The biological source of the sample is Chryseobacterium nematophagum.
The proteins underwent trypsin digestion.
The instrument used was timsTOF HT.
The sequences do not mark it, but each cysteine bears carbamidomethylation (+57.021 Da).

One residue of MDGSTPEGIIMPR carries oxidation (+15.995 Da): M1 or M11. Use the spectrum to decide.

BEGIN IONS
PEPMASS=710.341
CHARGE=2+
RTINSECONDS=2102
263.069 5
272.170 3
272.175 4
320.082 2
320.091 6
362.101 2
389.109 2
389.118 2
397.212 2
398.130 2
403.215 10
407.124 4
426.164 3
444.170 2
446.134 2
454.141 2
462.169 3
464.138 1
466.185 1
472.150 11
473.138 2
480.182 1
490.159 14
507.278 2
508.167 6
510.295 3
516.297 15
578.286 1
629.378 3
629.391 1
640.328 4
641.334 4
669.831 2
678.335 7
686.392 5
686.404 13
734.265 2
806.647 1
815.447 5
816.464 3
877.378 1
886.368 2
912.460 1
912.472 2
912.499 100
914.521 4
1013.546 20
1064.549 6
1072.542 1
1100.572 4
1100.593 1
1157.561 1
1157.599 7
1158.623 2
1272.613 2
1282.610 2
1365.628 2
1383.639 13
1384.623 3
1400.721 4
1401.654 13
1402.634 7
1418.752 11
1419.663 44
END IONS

M1 bears the modification, and the peptide is M[Oxidation]DGSTPEGIIMPR. Compatible with y4 at 516.297, y8 at 912.499 and y9 at 1013.546: M1. Not compatible: M11.

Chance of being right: 99%
Assigned peaks: b2 = 263.069, y2 = 272.170, b3 = 320.091, b4-H2O = 389.109, int. PEGI = 397.212, y3 = 403.215, b4 = 407.124, b5-CH4SO = 444.170, b5-H2O = 490.159, y9^2 = 507.278, b5 = 508.167, int. PEGII = 510.295, y4 = 516.297, y5 = 629.378, int. PEGIIM = 641.334, p-CH4SO^2 = 678.335, y6 = 686.404, b7 = 734.265, y7 = 815.447, b9-H2O = 886.368, y8 = 912.499, y9 = 1013.546, y10 = 1100.572, y11 = 1157.599, y12 = 1272.613, p = 1419.663